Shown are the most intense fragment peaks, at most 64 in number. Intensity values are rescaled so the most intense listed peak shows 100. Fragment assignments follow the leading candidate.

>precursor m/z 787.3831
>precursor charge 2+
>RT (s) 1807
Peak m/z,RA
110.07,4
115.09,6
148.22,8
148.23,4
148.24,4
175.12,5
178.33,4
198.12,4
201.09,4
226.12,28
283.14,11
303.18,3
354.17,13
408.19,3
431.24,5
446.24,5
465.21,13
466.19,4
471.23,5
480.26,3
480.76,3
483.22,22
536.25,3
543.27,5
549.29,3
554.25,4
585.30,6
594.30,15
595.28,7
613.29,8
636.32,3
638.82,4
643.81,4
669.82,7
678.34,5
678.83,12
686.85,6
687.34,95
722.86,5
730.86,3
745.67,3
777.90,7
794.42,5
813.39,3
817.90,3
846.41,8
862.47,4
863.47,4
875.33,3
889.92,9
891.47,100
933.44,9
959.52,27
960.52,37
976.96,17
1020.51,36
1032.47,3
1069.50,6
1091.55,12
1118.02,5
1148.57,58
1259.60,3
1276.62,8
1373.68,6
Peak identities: {"891.47": "y7", "687.34": "y12++", "1148.57": "y10", "1020.51": "y8", "226.12": "internal PQ", "483.22": "b5", "594.30": "y4", "465.21": "b5-H2O", "354.17": "internal APQG", "1091.55": "y9", "678.83": "y12-NH3++", "283.14": "internal PQG", "1276.62": "y11", "1373.68": "y12", "175.12": "y1", "678.34": "y12-H2O++", "431.24": "y3", "794.42": "y6", "722.86": "y13++", "446.24": "y7++", "466.19": "b5-NH3", "201.09": "b2", "198.12": "internal PQ-CO", "638.82": "y11++", "554.25": "b6", "536.25": "b6-H2O", "408.19": "b4-H2O", "1259.60": "y11-NH3", "303.18": "y2"}
Candidates:
* EAPQGAEPTVYQQR | firm, 99%
Mods: none; Formula: C67H104N20O24; Calculated monoisotopic mass: 1572.7532 Da; Error: -1.0 ppm; Share of listed intensity explained: 67%; Observed mass: 1572.752 Da; Order taken from the database: T9-V10

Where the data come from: The study's record names Yarrowia lipolytica and Rhodotorula toruloides. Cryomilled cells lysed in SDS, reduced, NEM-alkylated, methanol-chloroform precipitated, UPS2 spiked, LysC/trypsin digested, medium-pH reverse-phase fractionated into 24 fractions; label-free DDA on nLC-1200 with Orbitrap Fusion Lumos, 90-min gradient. Sample conditions: strain: IFO0880; material: cells; method: label-free data-dependent acquisition, Orbitrap Fusion Lumos. Enzymatic digestion was performed using trypsin. The method of fragmentation was HCD.